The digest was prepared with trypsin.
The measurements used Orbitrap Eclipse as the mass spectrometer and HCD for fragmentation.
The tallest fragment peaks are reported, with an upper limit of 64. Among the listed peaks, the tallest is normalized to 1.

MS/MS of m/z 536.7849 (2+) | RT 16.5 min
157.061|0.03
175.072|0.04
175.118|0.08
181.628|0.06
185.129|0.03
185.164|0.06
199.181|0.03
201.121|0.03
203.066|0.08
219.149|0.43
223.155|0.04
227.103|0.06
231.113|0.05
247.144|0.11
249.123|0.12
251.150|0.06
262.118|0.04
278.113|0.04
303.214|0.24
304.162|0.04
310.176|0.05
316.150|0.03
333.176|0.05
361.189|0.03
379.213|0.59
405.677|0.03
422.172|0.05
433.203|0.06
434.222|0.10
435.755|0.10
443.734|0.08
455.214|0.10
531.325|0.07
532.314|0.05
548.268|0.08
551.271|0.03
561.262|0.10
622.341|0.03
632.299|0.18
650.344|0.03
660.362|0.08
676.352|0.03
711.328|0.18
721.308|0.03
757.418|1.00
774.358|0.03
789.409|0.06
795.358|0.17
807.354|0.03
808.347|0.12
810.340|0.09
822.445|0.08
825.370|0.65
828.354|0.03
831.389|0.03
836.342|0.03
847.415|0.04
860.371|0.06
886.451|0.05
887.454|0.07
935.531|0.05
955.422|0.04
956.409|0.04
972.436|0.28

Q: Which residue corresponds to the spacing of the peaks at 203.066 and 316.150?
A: Gap of 113.084 observed, consistent with residue mass 113.084 for leucine or isoleucine (L/I).

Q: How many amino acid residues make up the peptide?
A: It contains 9 residues.

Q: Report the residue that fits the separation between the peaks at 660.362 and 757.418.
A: For a gap of 97.056, the match is proline (P), with residue mass 97.053.

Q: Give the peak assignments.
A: 175.12 (y1 +R), 303.21 (y2 +K), 531.33 (y4 +ID), 660.36 (y5 +E), 757.42 (y6 +P), 379.21 (y6^2+), 435.76 (y7^2+ +I), 203.07 (b2 +SD), 316.15 (b3 +I), 175.07 (a2), 455.21 (internal DIPE)

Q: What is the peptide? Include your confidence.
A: SDIPEIDKR
Confidence: almost certain
Likely also present: VFNYNTGEK (2+), giving 247.14 (b2), 333.18 (y3), 361.19 (b3), 434.22 (y4), 548.27 (y5), 711.33 (y6), 825.37 (y7), 972.44 (y8)